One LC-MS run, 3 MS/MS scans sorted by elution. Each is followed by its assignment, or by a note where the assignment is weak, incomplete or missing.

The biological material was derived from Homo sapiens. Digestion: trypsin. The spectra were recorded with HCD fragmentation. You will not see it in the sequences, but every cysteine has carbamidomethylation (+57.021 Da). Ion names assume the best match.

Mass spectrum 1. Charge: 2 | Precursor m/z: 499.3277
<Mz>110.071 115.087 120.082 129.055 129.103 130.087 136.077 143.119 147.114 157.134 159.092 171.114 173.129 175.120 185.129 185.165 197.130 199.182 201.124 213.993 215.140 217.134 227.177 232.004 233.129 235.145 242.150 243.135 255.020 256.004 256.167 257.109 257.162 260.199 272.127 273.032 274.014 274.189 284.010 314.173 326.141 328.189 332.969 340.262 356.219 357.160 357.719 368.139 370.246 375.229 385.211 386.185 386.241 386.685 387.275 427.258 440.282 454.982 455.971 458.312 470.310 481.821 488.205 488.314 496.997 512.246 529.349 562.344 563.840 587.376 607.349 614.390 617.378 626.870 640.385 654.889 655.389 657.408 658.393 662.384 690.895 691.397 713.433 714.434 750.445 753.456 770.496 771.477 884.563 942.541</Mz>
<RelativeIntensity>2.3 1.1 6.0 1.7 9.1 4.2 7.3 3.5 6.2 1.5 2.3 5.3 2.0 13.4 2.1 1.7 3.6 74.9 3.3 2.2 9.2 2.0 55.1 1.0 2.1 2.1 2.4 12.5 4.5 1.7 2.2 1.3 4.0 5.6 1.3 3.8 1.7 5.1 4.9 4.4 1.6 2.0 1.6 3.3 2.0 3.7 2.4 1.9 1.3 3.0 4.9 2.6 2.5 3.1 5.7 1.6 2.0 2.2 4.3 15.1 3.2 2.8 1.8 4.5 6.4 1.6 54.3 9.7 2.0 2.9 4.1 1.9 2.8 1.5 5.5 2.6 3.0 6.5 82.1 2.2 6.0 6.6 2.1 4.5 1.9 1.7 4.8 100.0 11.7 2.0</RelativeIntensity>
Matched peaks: {"AI-CO internal": 157.134, "y1": 175.120, "AI internal": 185.129, "a2": 199.182, "IQ(deam)-CO internal": 215.140, "b2": 227.177, "IQ(deam) internal": 243.135, "AAI internal": 256.167, "y2-NH3": 257.162, "Q(deam)AA internal": 272.127, "y2": 274.189, "IQ(deam)A internal": 314.173, "b3": 340.262, "LIQ(deam) internal": 356.219, "y3-NH3": 370.246, "IQ(deam)AA internal": 385.211, "y7++": 386.241, "y3": 387.275, "LIQ(deam)A internal": 427.258, "y4": 458.312, "y5": 529.349, "y6": 658.393, "y7": 771.477, "y8": 884.563}
Best candidate: LLIQ(deam)AAIVR (99%)

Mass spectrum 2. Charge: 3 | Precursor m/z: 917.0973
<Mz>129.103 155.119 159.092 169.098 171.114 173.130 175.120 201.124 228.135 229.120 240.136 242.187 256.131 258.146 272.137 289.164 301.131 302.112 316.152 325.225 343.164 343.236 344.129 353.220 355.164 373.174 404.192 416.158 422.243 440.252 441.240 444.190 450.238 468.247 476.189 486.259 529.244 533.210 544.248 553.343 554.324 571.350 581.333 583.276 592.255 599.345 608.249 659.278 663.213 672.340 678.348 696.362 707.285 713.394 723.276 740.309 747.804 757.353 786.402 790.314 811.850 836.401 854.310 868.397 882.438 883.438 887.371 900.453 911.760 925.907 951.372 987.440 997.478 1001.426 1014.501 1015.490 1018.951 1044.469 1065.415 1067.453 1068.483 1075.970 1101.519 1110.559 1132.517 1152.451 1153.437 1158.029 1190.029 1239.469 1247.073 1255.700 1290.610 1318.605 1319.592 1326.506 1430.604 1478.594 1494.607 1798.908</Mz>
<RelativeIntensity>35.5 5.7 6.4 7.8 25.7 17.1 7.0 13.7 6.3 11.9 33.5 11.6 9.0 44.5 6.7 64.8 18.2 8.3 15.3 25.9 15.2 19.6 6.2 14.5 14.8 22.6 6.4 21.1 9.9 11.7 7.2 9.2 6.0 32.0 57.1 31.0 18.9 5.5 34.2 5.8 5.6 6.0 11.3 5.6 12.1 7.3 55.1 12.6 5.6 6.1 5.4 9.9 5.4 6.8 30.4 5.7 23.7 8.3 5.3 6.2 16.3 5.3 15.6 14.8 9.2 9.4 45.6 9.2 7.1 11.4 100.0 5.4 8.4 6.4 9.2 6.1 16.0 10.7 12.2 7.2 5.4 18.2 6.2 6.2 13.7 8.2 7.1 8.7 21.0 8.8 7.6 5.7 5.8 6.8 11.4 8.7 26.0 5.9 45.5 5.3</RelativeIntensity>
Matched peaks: {"Imm-W": 159.092, "PA internal": 169.098, "b2": 171.114, "SI-CO internal": 173.130, "y1": 175.120, "SI internal": 201.124, "LN internal": 228.135, "ID internal": 229.120, "b3-H2O": 240.136, "LK internal": 242.187, "PAS internal": 256.131, "b3": 258.146, "y2-NH3": 272.137, "y2": 289.164, "NW internal": 301.131, "SID internal": 316.152, "DLN internal": 343.164, "PMD internal": 344.129, "b4-H2O": 353.220, "GSID internal": 373.174, "y3": 404.192, "NWD internal": 416.158, "y8-CH4SO++": 444.190, "b5-H2O": 468.247, "y8++": 476.189, "b5": 486.259, "DLNW internal": 529.244, "y9++": 533.210, "y5-CH4SO": 544.248, "a6": 571.350, "b6-H2O": 581.333, "b6": 599.345, "y5": 608.249, "y6-CH4SO": 659.278, "PMDGM(ox)D internal": 663.213, "b7-NH3": 696.362, "b7": 713.394, "y6": 723.276, "y14++": 747.804, "y7-CH4SO": 790.314, "y15++": 811.850, "y16-CH4SO++": 836.401, "y7": 854.310, "y16++": 868.397, "b8-NH3": 882.438, "b8-NH3 iso1": 883.438, "y8-CH4SO": 887.371, "y17++": 925.907, "y8": 951.372, "b9-NH3": 997.478, "b9": 1014.501, "y18++": 1018.951, "y9": 1065.415, "y19-NH3++": 1067.453, "y19++": 1075.970, "b10-NH3": 1110.559, "y20++": 1132.517, "y10": 1152.451, "y21-CH4SO++": 1158.029, "y21++": 1190.029, "y11": 1239.469, "y24++": 1318.605, "y12": 1326.506, "y14-CH4SO": 1430.604, "y14": 1494.607, "b17": 1798.908}
Best candidate: LGSIDLNWDLKPASSSNPMDGM(ox)DNR (80%) or LGSIDLNWDLKPASSSNPM(ox)DGMDNR (20%)

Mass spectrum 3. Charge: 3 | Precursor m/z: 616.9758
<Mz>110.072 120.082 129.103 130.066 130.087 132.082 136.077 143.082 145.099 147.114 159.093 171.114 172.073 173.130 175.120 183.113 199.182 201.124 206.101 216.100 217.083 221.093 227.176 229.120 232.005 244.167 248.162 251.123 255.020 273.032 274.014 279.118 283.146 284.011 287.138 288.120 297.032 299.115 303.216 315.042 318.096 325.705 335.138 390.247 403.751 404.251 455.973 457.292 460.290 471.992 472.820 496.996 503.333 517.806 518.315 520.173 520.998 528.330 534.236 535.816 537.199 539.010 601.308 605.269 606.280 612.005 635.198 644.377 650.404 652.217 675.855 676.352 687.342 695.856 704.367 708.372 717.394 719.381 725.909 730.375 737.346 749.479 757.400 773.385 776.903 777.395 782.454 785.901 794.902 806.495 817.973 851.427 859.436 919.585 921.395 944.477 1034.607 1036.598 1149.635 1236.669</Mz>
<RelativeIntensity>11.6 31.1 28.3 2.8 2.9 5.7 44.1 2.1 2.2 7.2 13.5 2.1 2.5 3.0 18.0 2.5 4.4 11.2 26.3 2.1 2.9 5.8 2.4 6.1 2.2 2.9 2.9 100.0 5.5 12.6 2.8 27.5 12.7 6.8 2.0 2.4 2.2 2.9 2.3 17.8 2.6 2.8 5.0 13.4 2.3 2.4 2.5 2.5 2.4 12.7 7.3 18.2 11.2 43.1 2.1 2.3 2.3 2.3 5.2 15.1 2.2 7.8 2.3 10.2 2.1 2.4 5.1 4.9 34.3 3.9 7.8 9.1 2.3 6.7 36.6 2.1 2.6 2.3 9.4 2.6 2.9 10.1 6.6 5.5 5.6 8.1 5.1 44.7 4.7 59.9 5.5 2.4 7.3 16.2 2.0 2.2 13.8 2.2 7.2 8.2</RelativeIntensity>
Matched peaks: {"Imm-F": 120.082, "Imm-Y": 136.077, "IG internal": 171.114, "GN internal": 172.073, "LS-CO internal": 173.130, "y1": 175.120, "LS-H2O internal": 183.113, "LS internal": 201.124, "YG internal": 221.093, "DI internal": 229.120, "a2": 251.123, "b2": 279.118, "y2": 303.216, "SDD internal": 318.096, "y5++": 325.705, "YGN internal": 335.138, "y3": 390.247, "y7++": 403.751, "y7++ iso1": 404.251, "y8++": 460.290, "y4": 503.333, "y9++": 517.806, "y5": 650.404, "y12++": 675.855, "y12++ iso1": 676.352, "y13-NH3++": 695.856, "y13++": 704.367, "y6": 749.479, "y14-H2O++": 776.903, "y14-NH3++": 777.395, "y14++": 785.901, "y7": 806.495, "y15++": 859.436, "y8": 919.585, "y9": 1034.607, "y10": 1149.635, "y11": 1236.669}
Best candidate: MFYGNSDDIGVFLSKR (99%)